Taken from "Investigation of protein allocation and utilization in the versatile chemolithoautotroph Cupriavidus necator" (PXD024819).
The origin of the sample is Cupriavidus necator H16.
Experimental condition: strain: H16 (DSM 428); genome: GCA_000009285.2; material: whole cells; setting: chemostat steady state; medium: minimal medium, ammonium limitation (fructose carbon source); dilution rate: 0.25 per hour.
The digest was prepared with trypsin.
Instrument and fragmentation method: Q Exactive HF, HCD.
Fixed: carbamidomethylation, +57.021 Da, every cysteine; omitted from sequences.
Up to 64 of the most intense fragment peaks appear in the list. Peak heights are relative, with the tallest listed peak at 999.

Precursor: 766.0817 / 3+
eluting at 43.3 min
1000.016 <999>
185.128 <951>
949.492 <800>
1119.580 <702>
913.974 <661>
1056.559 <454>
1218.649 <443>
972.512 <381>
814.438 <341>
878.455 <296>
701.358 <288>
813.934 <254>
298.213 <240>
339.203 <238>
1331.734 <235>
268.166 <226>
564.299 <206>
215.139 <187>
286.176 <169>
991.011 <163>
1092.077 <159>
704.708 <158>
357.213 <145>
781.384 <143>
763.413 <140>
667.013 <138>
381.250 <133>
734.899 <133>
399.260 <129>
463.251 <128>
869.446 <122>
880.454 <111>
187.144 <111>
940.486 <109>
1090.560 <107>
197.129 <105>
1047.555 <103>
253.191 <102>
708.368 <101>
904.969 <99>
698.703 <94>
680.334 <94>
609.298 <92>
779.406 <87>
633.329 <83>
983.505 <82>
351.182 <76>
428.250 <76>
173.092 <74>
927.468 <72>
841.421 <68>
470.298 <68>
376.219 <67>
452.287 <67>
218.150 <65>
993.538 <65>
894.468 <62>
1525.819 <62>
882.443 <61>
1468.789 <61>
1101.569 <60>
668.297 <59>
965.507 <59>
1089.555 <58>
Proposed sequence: LALTAAETGHLVFGTLHTSSAAK [0.99]
Mods: none
Elemental formula: C102H166N28O32
Precursor error: +0.4 ppm
Bonds covered: 19 of 22
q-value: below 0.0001
Organism: Cupriavidus necator
Observed mass: 2295.223 Da
Stretches of unproven order: G14-T15, S20-A21, A22-K23
Fragment matches: 1000.02: y20++, 185.13: b2, 949.49: y19++, 1119.58: y11, 913.97: y18++, 1056.56: y21++, 1218.65: y12, 972.51: y10, 814.44: y8, 878.46: y17++, 701.36: y7, 813.93: y16++, 298.21: b3, 1331.73: y13, 268.17: internal ALT-H2O, 564.30: y6, 215.14: internal LT, 286.18: internal ALT, 991.01: y20-H2O++, 1092.08: y22++, 704.71: y21+++, 357.21: internal ALTA, 763.41: y15++, 667.01: y20+++, 381.25: b4-H2O, 734.90: y14++, 399.26: b4, 463.25: y5, 869.45: y17-H2O++, 187.14: internal LT-CO, 940.49: y19-H2O++, 197.13: internal LT-H2O, 1047.56: y21-H2O++, 904.97: y18-H2O++, 351.18: y7++, 173.09: internal TA, 470.30: b5, 376.22: y4, 452.29: b5-H2O, 218.15: y2, 1525.82: y15, 1468.79: y14, 1101.57: y11-H2O, 965.51: b10